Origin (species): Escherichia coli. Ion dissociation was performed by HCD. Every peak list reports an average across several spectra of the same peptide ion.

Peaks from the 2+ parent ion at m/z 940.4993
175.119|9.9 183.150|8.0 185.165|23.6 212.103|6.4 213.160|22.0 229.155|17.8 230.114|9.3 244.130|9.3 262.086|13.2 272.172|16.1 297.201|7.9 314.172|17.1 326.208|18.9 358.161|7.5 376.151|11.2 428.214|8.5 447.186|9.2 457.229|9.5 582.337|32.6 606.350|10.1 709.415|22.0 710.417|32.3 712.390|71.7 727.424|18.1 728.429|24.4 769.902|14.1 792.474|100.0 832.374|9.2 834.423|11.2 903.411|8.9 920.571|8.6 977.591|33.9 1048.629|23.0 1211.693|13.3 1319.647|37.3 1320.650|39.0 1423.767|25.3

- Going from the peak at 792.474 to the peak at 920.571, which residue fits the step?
  Here the gap is 128.097, a match for lysine (K) with its residue mass of 128.095.

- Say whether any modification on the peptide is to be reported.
  No modification to report.

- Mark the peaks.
  175.119  y1
185.165  a2
212.103  internal PN
213.160  b2
272.172  y2
358.161  internal LED
376.151  internal PDY
447.186  internal PDYA
457.229  b4
582.337  y5
606.350  y11^2+
712.390  y13^2+
769.902  y14^2+
792.474  y7
832.374  b7
834.423  y15^2+
903.411  b8
920.571  y8
977.591  y9
1048.629  y10
1211.693  y11
1423.767  y13

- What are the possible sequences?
  VLEDPDYAGKPLPNVPR
Est. probability: 0.99

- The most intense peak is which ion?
  The ion observed at m/z 792.474 is y7. It represents the last 7 residues (PLPNVPR), charge 1+.

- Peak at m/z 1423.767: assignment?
  The ion y13 gives the peak at m/z 1423.767; it corresponds to the last 13 residues (PDYAGKPLPNVPR), charge 1+.